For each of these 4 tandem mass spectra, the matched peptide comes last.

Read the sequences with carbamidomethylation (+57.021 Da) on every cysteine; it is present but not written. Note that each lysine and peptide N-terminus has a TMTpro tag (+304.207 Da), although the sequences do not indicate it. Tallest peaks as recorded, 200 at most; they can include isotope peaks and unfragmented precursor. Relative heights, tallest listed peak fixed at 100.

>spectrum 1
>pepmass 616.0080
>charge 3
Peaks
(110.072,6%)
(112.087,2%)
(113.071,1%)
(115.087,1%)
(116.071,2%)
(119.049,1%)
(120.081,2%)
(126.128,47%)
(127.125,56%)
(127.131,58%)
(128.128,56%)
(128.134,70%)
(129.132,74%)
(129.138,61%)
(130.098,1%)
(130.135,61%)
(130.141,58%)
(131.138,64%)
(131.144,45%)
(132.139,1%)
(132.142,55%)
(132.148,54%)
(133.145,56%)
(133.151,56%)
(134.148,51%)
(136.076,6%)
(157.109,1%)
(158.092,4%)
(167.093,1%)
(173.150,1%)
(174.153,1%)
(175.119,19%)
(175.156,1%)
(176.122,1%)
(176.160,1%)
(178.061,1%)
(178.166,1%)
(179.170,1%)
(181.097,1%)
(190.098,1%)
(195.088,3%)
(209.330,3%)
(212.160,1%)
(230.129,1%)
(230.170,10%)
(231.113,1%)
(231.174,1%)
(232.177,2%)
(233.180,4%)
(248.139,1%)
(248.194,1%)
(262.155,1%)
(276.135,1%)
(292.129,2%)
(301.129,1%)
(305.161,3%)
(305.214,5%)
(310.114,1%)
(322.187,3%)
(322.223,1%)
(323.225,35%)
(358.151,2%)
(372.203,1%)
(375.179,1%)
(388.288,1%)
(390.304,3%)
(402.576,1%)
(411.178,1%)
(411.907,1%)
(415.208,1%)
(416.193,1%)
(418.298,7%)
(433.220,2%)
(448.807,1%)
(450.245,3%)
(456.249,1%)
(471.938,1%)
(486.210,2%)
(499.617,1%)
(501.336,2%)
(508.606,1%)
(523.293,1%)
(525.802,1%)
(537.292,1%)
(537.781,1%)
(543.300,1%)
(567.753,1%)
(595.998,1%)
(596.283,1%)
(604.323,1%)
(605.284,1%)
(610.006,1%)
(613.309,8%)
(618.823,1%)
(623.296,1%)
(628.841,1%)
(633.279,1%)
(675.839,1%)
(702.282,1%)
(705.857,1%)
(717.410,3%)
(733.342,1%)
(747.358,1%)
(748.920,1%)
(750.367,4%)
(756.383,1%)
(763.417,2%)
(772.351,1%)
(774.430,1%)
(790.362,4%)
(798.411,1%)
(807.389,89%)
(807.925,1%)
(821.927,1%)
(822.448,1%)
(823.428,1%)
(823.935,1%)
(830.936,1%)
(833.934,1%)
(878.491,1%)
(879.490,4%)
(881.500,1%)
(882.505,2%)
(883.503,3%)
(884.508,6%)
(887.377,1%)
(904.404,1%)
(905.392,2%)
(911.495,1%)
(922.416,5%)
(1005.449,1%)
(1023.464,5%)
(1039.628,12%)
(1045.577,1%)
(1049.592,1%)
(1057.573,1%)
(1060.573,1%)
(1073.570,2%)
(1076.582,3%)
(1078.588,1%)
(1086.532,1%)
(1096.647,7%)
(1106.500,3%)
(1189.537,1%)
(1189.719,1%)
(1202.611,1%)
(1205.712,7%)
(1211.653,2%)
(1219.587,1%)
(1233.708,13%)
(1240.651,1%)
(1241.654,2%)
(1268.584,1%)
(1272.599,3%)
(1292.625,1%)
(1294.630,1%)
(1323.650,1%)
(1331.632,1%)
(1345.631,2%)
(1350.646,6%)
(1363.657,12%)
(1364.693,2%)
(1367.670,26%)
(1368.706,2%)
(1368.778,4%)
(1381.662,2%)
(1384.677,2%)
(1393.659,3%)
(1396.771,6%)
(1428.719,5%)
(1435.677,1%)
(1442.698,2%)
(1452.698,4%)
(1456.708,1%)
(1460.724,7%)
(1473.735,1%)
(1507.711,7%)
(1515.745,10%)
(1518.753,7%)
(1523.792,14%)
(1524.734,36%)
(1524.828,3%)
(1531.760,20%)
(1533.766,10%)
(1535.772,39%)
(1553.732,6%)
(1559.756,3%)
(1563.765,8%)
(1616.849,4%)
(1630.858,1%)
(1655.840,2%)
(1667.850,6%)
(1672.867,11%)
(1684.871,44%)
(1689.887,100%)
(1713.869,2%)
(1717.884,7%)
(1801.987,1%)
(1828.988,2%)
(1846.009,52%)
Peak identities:
- y1, 175.12
- y2, 322.19
- y3, 450.25
- y4, 613.31
- y12, 1428.72
- b1, 418.30
- b3++, 323.23
- b9, 1233.71
- b10, 1396.77
- b11, 1524.83
- y1-H2O, 157.11
- y1-NH3, 158.09
- y2-NH3, 305.16
- y3-NH3, 433.22
- y4-NH3, 596.28
- y12-H2O++, 705.86
- a1, 390.30
- a9, 1205.71
- a10, 1368.78
- precursor-H2O+++, 610.01
- precursor, 1846.01
- imm(R-NH3), 112.09
- imm(F), 120.08
- imm(Y), 136.08
- cleaved tag, 305.21
- tag reporter, 126.13
- tag reporter, 127.13
- tag reporter, 127.13
- tag reporter, 128.13
- tag reporter, 128.13
- tag reporter, 129.13
- tag reporter, 129.14
- tag reporter, 130.14
- tag reporter, 130.14
- tag reporter, 131.14
- tag reporter, 131.14
- tag reporter, 132.14
- tag reporter, 132.14
- tag reporter, 132.15
- tag reporter, 133.15
- tag reporter, 133.15
- tag reporter, 134.15
- y1 isotope, 176.12
Candidate: IARLTTGSEYQFR (confidence 0.90)
Calculated mass: 1845.0069 Da
Backbone bonds with an ion: 6 of 12

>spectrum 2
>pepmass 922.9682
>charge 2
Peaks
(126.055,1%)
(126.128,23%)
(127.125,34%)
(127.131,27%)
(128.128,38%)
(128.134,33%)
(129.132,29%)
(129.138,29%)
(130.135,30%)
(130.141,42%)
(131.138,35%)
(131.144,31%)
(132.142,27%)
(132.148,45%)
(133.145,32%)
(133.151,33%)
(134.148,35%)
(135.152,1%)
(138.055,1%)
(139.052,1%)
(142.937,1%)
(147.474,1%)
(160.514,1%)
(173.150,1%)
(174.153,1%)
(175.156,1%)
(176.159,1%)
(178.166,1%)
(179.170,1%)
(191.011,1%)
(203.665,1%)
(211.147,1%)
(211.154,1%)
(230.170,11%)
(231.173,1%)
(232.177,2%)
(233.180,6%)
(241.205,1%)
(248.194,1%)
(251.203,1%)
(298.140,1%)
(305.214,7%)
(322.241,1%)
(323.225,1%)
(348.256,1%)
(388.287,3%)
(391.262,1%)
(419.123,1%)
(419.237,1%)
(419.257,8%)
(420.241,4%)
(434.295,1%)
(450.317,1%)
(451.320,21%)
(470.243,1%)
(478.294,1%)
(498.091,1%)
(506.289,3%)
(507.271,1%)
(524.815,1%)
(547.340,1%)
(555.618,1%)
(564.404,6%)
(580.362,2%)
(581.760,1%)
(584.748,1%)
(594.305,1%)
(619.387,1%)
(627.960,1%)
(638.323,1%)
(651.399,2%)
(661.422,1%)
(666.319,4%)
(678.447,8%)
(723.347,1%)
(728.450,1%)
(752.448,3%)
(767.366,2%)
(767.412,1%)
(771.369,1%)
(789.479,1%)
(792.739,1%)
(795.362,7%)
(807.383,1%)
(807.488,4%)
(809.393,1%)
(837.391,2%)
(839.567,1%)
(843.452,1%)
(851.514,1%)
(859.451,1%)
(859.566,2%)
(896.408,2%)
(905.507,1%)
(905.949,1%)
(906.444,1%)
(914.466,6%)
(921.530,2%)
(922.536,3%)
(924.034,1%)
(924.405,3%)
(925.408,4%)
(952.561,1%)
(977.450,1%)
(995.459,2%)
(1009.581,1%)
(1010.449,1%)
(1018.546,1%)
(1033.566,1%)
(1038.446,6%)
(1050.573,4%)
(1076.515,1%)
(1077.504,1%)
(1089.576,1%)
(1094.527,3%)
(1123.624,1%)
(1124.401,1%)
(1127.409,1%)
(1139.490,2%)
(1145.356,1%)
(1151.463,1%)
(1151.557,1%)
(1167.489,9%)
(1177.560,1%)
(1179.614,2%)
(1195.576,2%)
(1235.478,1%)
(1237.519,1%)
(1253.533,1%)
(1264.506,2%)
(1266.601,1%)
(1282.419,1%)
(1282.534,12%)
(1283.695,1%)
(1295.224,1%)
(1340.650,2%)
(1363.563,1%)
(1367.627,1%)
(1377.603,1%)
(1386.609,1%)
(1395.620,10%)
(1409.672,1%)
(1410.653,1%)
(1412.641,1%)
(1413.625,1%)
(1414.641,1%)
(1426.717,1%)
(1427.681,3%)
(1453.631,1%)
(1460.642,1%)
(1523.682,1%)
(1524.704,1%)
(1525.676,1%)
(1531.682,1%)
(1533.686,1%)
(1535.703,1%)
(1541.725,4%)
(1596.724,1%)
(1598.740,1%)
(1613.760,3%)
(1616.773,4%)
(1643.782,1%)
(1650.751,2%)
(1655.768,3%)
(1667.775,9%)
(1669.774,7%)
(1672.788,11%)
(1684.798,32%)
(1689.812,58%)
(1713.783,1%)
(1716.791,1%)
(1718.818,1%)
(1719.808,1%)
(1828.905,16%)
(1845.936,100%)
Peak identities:
- y1, 451.32
- y2, 564.40
- y3, 678.45
- y4, 807.49
- y6, 1050.57
- y7, 1179.61
- b1, 419.26
- b2, 506.29
- b3, 666.32
- b4, 795.36
- b6, 1038.45
- b7, 1167.49
- y1-NH3, 434.30
- y3-NH3, 661.42
- y4-H2O, 789.48
- b8-NH3, 1264.51
- a1, 391.26
- a2, 478.29
- a3, 638.32
- a4, 767.37
- a6, 1010.45
- a7, 1139.49
- int(CEE), 419.12
- cleaved tag, 305.21
- tag reporter, 126.13
- tag reporter, 127.13
- tag reporter, 127.13
- tag reporter, 128.13
- tag reporter, 128.13
- tag reporter, 129.13
- tag reporter, 129.14
- tag reporter, 130.14
- tag reporter, 130.14
- tag reporter, 131.14
- tag reporter, 131.14
- tag reporter, 132.14
- tag reporter, 132.15
- tag reporter, 133.15
- tag reporter, 133.15
- tag reporter, 134.15
- tag reporter, 135.15
Candidate: NSCEENENLK (confidence 0.99)
Calculated mass: 1843.9231 Da
Backbone bonds with an ion: 8 of 9

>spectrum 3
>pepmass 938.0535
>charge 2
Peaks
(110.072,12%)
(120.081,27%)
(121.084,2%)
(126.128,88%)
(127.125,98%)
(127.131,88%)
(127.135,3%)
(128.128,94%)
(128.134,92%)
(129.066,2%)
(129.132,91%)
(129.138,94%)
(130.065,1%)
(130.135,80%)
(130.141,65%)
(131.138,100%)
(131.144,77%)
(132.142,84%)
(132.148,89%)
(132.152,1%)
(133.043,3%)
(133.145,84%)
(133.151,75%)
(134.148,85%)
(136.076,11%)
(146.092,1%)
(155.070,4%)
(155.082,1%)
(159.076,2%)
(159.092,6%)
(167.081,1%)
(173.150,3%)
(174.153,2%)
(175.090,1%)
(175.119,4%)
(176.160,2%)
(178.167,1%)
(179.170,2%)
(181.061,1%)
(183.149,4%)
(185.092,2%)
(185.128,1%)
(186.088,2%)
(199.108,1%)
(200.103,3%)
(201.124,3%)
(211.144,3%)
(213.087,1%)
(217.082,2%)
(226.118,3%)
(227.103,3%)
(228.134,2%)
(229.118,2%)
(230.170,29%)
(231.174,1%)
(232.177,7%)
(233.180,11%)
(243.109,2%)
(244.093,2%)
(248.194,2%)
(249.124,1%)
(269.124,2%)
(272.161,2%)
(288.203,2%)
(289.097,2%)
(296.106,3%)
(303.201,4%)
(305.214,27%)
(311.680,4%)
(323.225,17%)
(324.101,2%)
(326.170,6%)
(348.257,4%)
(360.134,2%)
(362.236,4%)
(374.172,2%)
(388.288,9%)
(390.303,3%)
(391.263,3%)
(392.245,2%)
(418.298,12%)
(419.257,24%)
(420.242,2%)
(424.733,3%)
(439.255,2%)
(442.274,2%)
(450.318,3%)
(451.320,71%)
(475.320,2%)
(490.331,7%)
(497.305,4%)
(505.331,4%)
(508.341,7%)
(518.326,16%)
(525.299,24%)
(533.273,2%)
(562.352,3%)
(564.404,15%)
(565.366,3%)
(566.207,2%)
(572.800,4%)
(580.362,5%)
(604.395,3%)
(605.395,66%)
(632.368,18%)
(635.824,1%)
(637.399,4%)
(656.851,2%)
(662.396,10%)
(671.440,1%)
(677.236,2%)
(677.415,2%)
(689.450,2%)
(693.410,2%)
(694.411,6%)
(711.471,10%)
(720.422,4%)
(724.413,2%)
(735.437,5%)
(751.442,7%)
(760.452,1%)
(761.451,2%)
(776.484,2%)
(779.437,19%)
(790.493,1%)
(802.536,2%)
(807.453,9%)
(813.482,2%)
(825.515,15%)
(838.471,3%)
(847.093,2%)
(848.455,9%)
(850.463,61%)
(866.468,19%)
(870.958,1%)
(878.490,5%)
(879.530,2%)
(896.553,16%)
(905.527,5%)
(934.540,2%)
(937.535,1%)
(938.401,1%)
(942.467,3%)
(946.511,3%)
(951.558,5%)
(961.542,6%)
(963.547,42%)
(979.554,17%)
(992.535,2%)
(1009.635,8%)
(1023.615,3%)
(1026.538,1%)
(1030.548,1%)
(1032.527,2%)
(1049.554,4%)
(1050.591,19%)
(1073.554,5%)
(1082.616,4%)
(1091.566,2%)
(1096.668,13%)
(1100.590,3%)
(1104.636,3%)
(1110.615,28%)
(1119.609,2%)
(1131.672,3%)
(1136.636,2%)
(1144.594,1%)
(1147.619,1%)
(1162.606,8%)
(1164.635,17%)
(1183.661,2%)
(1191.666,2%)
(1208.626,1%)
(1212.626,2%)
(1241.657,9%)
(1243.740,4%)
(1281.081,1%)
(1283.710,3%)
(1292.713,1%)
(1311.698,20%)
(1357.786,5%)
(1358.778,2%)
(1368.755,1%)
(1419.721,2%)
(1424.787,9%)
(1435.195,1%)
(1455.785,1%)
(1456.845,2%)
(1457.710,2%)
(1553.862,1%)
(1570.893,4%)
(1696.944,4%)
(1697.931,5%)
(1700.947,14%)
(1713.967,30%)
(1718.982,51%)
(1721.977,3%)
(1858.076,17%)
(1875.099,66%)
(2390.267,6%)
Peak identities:
- y1, 451.32
- y2, 564.40
- y3, 711.47
- y4, 825.52
- y5, 896.55
- y6, 1009.64
- y7, 1096.67
- y8, 1243.74
- y9, 1357.79
- y10, 1456.85
- b1, 419.26
- b2, 518.33
- b3, 632.37
- b4, 779.44
- b5, 866.47
- b6, 979.55
- b7, 1050.59
- b8, 1164.64
- b9, 1311.70
- b10, 1424.79
- y5-NH3, 879.53
- y10-NH3++, 720.42
- b5-H2O, 848.46
- b6-H2O, 961.54
- a1, 391.26
- a2, 490.33
- a4, 751.44
- a5, 838.47
- a6, 951.56
- a8, 1136.64
- a9, 1283.71
- precursor, 1875.10
- int(SLA), 272.16
- imm(F), 120.08
- cleaved tag, 305.21
- tag reporter, 126.13
- tag reporter, 127.13
- tag reporter, 127.13
- tag reporter, 127.14
- tag reporter, 128.13
- tag reporter, 128.13
- tag reporter, 129.13
- tag reporter, 129.14
- tag reporter, 130.14
- tag reporter, 130.14
- tag reporter, 131.14
- tag reporter, 131.14
- tag reporter, 132.14
- tag reporter, 132.15
- tag reporter, 132.15
- tag reporter, 133.15
- tag reporter, 133.15
- tag reporter, 134.15
- imm(F) isotope, 121.08
- y9 isotope, 1358.78
Candidate: NVNFSLANFLK (confidence 0.99)
Calculated mass: 1874.0911 Da
Backbone bonds with an ion: 10 of 10

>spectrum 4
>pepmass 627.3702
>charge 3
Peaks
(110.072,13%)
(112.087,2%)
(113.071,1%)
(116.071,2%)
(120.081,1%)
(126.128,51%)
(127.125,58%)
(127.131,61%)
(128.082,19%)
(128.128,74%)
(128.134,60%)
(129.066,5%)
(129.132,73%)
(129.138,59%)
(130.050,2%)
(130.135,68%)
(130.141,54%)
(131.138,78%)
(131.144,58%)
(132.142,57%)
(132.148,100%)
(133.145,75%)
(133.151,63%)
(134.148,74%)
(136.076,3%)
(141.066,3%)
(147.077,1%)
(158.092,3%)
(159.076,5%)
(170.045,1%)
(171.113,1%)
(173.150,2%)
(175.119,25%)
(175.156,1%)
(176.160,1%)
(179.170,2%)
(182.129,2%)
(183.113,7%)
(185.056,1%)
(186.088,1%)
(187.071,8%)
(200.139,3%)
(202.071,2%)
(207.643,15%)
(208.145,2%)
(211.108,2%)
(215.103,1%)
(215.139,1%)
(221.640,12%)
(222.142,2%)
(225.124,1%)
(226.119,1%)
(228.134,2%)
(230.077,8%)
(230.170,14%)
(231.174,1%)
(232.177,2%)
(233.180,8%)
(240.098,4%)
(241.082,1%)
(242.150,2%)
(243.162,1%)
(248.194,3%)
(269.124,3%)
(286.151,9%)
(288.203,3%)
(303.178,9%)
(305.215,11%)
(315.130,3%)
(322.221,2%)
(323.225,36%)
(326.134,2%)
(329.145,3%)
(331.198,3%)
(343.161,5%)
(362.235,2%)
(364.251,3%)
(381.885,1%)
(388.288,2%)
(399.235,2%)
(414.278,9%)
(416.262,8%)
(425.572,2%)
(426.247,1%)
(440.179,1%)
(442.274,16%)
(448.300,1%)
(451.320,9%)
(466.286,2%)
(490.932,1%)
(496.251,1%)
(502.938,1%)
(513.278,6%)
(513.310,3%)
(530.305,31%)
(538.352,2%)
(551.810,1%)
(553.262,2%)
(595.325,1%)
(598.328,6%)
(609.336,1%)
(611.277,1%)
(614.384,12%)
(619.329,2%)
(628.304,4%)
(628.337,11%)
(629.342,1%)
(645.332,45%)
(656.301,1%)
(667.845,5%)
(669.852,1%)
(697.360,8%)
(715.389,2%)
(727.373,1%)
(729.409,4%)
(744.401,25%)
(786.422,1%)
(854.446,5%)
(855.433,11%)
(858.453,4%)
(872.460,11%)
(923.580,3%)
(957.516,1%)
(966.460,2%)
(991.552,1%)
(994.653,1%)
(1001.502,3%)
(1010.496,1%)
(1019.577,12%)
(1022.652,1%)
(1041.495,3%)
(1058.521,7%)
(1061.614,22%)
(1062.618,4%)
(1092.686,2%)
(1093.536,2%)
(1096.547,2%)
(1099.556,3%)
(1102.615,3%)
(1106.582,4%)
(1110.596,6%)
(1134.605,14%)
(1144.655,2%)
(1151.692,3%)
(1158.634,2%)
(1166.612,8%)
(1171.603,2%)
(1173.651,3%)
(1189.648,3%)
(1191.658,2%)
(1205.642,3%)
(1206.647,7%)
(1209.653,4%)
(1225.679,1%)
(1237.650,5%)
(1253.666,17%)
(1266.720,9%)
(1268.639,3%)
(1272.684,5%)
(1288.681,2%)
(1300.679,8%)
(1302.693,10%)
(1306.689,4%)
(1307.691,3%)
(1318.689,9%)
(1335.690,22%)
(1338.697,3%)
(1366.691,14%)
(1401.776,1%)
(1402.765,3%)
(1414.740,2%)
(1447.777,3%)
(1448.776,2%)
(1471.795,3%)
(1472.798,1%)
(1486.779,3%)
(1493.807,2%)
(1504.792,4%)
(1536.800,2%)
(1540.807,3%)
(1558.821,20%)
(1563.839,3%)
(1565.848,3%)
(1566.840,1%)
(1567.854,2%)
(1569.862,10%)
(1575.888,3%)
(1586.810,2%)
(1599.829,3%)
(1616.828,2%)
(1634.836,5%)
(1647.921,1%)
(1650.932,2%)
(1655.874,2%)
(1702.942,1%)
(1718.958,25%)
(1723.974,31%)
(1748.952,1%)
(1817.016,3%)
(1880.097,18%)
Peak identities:
- y1, 451.32
- y2, 614.38
- y3, 729.41
- y4, 858.45
- y5, 957.52
- b1, 362.24
- b3, 923.58
- b4, 1022.65
- b5, 1151.69
- b6, 1266.72
- b7++, 715.39
- a4, 994.65
- precursor, 1880.10
- imm(Y), 136.08
- cleaved tag, 305.22
- tag reporter, 126.13
- tag reporter, 127.13
- tag reporter, 127.13
- tag reporter, 128.13
- tag reporter, 128.13
- tag reporter, 129.13
- tag reporter, 129.14
- tag reporter, 130.14
- tag reporter, 130.14
- tag reporter, 131.14
- tag reporter, 131.14
- tag reporter, 132.14
- tag reporter, 132.15
- tag reporter, 133.15
- tag reporter, 133.15
- tag reporter, 134.15
Candidate: GKEVEDYK (confidence 0.90)
Calculated mass: 1879.0873 Da
Backbone bonds with an ion: 6 of 7

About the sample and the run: organism=Python bivittatus. Proteins were cut into peptides with trypsin. The peptides were measured on Q Exactive HF-X. These are deconvoluted peaks, so an ion of higher charge, the precursor included, can appear at its 1+ m/z.